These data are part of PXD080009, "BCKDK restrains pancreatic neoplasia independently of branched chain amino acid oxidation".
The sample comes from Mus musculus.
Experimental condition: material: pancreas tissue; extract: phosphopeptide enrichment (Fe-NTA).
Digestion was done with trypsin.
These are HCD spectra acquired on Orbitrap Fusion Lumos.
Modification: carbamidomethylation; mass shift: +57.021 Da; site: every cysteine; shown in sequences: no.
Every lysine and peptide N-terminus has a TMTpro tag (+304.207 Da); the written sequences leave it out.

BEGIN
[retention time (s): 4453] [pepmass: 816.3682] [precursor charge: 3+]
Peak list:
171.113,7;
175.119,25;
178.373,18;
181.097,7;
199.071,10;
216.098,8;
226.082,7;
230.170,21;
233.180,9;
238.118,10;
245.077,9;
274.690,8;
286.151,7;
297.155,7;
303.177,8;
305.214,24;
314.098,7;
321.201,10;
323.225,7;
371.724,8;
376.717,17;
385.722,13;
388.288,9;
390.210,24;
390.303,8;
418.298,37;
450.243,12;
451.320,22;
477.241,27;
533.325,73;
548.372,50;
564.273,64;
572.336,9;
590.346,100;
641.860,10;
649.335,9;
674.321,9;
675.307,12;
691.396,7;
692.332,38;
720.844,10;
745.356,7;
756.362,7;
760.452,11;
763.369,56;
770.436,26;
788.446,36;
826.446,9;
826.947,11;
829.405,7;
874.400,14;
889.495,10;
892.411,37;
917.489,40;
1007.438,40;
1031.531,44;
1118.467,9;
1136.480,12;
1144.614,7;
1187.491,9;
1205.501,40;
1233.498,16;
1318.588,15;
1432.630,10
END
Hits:
1) LDGPTENIS(ph)EDEAQSSSQR: 99%
Modifications: phosphorylation on S9
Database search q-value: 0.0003
Protein: La ribonucleoprotein 1B (Larp1b, F6U5V1)
Observed mass: 2446.083 Da
Explained peaks:
y1: 175.119
internal QS: 216.098
internal ED: 245.077
y2-NH3: 286.151
y2: 303.177
tag ion: 305.214
y3: 390.210
a1: 390.303
b1: 418.298
y4: 477.241
b2: 533.325
y5: 564.273
b3-H2O: 572.336
b3: 590.346
y6-H2O: 674.321
y6-NH3: 675.307
y6: 692.332
y7-H2O: 745.356
a5: 760.452
y7: 763.369
b5-H2O: 770.436
b5: 788.446
y8-H2O: 874.400
a6: 889.495
y8: 892.411
b6: 917.489
y9: 1007.438
b7: 1031.531
y10-H2O: 1118.467
y10: 1136.480
b8: 1144.614
y11-H3PO4: 1205.501
y12-H3PO4: 1318.588
y13-H3PO4: 1432.630